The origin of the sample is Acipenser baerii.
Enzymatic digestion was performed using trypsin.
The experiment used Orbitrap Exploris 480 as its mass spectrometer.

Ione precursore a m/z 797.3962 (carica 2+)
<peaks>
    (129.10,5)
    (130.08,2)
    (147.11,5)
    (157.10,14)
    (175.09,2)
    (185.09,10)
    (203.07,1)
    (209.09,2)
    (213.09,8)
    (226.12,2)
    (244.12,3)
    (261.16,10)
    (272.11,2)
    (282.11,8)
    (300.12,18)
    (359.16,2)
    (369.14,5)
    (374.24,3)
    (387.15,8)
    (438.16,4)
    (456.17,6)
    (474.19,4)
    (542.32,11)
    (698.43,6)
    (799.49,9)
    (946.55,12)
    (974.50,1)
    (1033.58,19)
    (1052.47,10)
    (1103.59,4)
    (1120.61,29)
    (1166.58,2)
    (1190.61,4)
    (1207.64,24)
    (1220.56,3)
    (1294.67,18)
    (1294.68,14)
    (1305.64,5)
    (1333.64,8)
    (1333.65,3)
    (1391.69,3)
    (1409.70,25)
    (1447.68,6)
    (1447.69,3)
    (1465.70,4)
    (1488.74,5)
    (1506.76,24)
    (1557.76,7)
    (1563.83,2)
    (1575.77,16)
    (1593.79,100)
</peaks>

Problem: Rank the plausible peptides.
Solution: SPDSSSSFTRPALNK - very high, 99%

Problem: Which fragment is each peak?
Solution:
129.10: y1-18
147.11: y1
157.10: a2
185.09: b2
203.07: internal-DS
213.09: internal-PD
261.16: y2
300.12: b3
369.14: b4-18
374.24: y3
387.15: b4
456.17: b5-18
474.19: b5
542.32: y5
698.43: y6
799.49: y7
946.55: y8
1033.58: y9
1052.47: b10
1103.59: y10-17
1120.61: y10
1190.61: y11-17
1207.64: y11
1220.56: b12
1294.67: y12
1305.64: a13
1333.64: b13
1391.69: y13-18
1409.70: y13
1447.68: b14
1488.74: y14-18
1506.76: y14
1593.79: p